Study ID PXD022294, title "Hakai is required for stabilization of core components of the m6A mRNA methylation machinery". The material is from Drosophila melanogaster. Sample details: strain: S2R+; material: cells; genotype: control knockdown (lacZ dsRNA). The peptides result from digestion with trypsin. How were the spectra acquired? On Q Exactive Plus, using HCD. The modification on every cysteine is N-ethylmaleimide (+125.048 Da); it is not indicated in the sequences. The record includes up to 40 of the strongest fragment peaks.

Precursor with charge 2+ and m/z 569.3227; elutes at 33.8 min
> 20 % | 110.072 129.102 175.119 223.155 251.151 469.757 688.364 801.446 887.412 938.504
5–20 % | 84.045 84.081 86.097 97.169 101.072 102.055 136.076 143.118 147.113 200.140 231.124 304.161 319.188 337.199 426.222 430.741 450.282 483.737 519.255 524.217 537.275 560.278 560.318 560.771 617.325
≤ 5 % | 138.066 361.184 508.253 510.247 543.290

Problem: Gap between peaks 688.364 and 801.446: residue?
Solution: They sit 113.082 apart, and that matches leucine or isoleucine (L/I) (residue mass 113.084).

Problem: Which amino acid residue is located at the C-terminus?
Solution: Arginine (R)

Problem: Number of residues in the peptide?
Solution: 10 residues long.

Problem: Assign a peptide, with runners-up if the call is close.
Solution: {"AKHLAALEER": 0.99}

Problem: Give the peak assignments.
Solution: y1 at 175.119 | y2 at 304.161 | y5 at 617.325 | y6 at 688.364 | y7 at 801.446 | y8 at 938.504 | y8^2+ at 469.757 | b2 at 200.140 | b3 at 337.199 | b4 at 450.282 | b3-H2O at 319.188 | prec-H2O^2+ at 560.318 | int HL-CO at 223.155 | int HL at 251.151 | immonium E-H2O at 84.045 | immonium K-NH3 at 84.081 | immonium L/I at 86.097 | immonium E at 102.055 | immonium H at 110.072

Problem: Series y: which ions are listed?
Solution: y1, y2, y5, y6, y7 and y8.

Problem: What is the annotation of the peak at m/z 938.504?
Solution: The peak at m/z 938.504 is the ion y8, which here means the last 8 residues (HLAALEER), charge 1+.

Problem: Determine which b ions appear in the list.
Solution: b2, b3 and b4.

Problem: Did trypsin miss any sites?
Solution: Count: 1. Location: after K2.